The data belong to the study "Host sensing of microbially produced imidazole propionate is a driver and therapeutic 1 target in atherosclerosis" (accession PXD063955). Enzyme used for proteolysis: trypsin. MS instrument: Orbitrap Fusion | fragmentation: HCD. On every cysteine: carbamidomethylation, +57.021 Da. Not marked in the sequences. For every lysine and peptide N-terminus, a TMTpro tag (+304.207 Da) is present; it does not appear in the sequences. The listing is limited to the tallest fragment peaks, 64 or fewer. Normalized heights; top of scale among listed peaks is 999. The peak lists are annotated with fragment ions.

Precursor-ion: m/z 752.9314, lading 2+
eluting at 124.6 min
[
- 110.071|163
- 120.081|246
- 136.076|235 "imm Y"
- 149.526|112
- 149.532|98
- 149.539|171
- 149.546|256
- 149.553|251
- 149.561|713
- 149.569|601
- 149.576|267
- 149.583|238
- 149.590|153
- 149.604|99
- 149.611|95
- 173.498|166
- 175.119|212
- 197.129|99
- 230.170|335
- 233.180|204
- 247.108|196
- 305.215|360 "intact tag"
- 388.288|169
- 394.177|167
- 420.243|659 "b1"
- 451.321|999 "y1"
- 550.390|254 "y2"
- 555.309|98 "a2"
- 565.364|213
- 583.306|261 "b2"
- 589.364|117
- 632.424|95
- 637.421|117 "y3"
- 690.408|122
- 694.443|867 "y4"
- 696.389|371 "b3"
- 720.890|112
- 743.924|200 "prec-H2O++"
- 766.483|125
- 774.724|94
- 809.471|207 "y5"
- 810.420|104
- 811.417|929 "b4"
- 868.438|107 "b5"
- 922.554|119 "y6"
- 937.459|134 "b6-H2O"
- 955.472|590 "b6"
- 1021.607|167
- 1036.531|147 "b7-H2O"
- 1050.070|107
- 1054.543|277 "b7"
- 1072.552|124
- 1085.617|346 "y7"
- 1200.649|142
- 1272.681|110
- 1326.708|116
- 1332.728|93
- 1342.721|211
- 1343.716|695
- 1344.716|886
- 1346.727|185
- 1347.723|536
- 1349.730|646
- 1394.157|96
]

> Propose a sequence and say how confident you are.
DYLDGSVK, 99%

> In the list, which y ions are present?
y1, y2, y3, y4, y5, y6 and y7.

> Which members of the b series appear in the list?
b1, b2, b3, b4, b5, b6 and b7.